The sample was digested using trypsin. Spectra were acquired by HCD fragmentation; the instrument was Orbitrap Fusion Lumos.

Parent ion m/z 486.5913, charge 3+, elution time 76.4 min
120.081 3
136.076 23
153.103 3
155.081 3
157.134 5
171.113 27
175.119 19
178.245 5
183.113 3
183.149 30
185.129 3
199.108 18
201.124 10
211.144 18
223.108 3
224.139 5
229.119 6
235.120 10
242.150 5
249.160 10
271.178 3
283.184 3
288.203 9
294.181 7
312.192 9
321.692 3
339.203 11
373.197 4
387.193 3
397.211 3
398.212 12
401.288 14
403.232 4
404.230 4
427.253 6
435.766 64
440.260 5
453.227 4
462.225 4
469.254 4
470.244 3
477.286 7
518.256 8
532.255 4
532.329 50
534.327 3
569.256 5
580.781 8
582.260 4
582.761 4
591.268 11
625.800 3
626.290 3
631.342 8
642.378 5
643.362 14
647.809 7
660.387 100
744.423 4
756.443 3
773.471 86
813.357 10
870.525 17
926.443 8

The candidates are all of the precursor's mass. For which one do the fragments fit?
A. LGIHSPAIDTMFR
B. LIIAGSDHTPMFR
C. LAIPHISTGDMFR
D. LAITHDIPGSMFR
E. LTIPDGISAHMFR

C, sequence LAIPHISTGDMFR.

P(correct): 99%
Peak identities: 175.12 -> y1; 453.23 -> y3; 813.36 -> y7; 926.44 -> y8; 532.26 -> y9++; 580.78 -> y10++; 185.13 -> b2; 532.33 -> b5; 157.13 -> a2; 120.08 -> imm(F)
Probably co-isolated: TPLQMLLR, 2+, precursor 486.29. Ions: 199.11 -> b2; 288.20 -> y2; 312.19 -> b3; 401.29 -> y3; 660.39 -> y5; 773.47 -> y6; 870.53 -> y7